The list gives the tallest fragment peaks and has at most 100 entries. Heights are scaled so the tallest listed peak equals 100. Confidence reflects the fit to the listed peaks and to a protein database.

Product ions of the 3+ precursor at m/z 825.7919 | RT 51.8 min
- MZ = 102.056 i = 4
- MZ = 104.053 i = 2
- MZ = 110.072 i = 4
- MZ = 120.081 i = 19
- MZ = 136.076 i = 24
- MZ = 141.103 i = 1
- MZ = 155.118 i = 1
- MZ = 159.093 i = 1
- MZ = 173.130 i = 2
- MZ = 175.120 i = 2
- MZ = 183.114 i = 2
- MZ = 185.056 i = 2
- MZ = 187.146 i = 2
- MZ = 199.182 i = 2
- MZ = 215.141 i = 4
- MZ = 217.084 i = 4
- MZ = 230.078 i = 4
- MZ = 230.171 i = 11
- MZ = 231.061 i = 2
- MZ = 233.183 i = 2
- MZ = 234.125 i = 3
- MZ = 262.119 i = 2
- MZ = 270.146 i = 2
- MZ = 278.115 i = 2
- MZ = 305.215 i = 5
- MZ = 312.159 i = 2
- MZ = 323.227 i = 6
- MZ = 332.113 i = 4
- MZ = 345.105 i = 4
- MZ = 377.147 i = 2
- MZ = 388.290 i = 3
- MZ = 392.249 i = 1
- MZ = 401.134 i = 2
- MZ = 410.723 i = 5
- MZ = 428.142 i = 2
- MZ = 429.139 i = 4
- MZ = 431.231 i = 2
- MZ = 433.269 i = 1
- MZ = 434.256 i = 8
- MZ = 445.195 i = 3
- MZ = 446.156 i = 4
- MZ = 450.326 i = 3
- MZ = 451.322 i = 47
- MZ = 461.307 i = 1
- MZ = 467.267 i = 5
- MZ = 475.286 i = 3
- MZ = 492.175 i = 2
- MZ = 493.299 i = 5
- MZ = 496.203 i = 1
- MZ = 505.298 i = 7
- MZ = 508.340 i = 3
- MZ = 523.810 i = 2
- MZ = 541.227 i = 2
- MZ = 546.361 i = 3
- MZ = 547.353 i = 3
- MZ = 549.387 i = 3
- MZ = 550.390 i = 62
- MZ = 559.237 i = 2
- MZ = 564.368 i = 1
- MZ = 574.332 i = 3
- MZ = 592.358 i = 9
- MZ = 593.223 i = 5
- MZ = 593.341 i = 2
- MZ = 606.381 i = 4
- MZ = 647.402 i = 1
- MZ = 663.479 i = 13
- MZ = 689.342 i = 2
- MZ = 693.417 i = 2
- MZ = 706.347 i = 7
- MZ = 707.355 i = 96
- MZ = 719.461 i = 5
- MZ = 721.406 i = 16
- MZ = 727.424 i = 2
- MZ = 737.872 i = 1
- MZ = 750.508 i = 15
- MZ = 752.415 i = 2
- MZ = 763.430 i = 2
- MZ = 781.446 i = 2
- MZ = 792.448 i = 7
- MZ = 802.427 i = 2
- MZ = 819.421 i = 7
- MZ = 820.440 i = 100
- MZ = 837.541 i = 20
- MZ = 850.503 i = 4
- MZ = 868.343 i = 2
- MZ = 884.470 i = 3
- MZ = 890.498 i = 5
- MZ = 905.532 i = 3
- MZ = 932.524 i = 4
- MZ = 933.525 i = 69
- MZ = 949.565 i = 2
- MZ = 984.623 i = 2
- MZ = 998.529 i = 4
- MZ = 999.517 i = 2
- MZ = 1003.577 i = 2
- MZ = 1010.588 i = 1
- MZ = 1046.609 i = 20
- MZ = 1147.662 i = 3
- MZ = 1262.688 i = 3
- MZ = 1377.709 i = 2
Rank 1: [TMTpro]-EASDIILTDDNFSSIVK[TMTpro]
Probability correct: 0.99
Competing matches: none in contention
Monoisotopic mass: 2474.3401 Da
Precursor mass error: +5.5 ppm
Explained intensity: 71%
Bond coverage: 14 of 16
Source protein: Plasma membrane calcium-transporting ATPase 2 (Atp2b2, Q9R0K7)
Precursor neutral mass: 2474.354 Da
Marked peaks: 820.44 b(5), 707.36 b(4), 933.53 b(6), 550.39 y(2), 451.32 y(1), 1046.61 b(7), 837.54 y(5), 120.08 imm. F, 750.51 y(4), 663.48 y(3), 434.26 b(1), 792.45 a(5), 505.30 b(2), 305.22 whole tag, 102.06 imm. E, 446.16 internal TDDN, 230.08 internal DN, 217.08 internal TD, 332.11 internal TDD, 345.11 internal DDN, 215.14 internal LT, 905.53 a(6), 445.20 internal LTDD, 1147.66 b(8), 234.13 internal NF-CO, 1262.69 b(9), 802.43 b(5)-H2O, 689.34 b(4)-H2O, 1377.71 b(10), 492.18 internal DDNF, 262.12 internal NF, 231.06 internal DD, 187.15 internal LT-CO, 377.15 internal DNF

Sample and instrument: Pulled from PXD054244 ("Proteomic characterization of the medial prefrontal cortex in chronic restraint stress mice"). Sample source (organism): Mus musculus. Conditions of this sample: material: medial prefrontal cortex. Proteolysis: trypsin. Note that the instrument was Orbitrap Fusion Lumos.